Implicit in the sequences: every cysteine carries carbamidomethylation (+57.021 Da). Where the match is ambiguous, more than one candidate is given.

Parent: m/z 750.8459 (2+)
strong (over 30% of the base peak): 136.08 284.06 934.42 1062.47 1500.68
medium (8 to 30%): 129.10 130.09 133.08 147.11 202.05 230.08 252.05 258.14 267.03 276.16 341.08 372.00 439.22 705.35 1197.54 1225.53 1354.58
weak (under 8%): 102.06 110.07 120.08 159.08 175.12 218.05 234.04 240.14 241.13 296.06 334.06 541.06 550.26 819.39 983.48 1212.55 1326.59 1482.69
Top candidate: TRNWFNDQYEK
How sure: 0.99
Theoretical neutral mass: 1499.6793 Da; Share of listed intensity explained: 71%; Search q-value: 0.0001; Protein: Apolipoprotein C-I (apoc1, E9QDI1); Protein positions: 65-75; Observed mass: 1499.677 Da; Order taken from the database: T1-F5
Peaks accounted for: 1500.68 = prec+, 934.42 = b7+, 136.08 = immonium Y, 1062.47 = b8+, 129.10 = y1-H2O+, 147.11 = y1+, 130.09 = y1-NH3+, 258.14 = y2-H2O+, 276.16 = y2+, 1354.58 = b10+, 439.22 = y3+, 1225.53 = b9+, 1197.54 = a9+, 230.08 = int(ND), 705.35 = b5+, 120.08 = immonium F, 241.13 = b2-NH3+, 102.06 = immonium E, 819.39 = b6+, 1326.59 = a10+, 550.26 = y4-NH3+

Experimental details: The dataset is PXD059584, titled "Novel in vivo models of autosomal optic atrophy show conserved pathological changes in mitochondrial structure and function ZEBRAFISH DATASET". The material is from Danio rerio. Sample details: material: larval heads. Digestion: trypsin. Recorded on Q Exactive. Fragment peaks have been charge-reduced to 1+ wherever their charge could be determined.